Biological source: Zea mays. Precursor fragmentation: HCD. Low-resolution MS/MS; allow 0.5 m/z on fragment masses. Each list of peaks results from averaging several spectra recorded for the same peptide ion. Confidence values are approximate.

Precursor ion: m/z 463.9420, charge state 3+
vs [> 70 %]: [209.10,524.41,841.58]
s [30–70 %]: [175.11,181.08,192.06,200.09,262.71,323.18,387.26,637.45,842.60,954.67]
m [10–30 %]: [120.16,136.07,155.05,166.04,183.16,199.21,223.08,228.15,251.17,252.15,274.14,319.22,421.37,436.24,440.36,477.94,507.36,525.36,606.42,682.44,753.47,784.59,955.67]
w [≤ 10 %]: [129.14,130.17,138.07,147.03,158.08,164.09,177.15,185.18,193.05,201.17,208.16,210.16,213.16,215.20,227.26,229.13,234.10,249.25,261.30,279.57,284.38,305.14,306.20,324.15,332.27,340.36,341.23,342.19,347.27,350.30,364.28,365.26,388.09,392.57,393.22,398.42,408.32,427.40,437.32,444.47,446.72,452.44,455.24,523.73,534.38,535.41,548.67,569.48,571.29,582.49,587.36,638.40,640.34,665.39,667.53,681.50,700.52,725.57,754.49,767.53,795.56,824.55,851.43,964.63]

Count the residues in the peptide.
12 residues in total.

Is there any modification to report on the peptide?
No, none.

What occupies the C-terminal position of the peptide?
That is arginine (R).

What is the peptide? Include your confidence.
1) AHNLIGFIHLVR 99%

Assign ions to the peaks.
120.16: imm F, 158.08: y1-NH3, 175.11: y1, 181.08: a2, 209.10: b2, 274.14: y2, 305.14: b3-H2O, 319.22: y5²⁺ or y8³⁺, 323.18: b3, 387.26: y3, 388.09: y3 13C, 421.37: y7²⁺, 436.24: b4, 437.32: b4 13C, 440.36: y11³⁺, 477.94: y8²⁺, 507.36: y4-NH3, 524.41: y4, 525.36: y4 13C, 534.38: y9²⁺, 606.42: b6, 637.45: y5, 638.40: y5 13C, 753.47: b7, 754.49: b7 13C, 784.59: y6, 841.58: y7, 842.60: y7 13C, 954.67: y8, 955.67: y8 13C

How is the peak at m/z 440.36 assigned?
Ion y11³⁺ is the peak at m/z 440.36: the last 11 residues (HNLIGFIHLVR), charge 3+.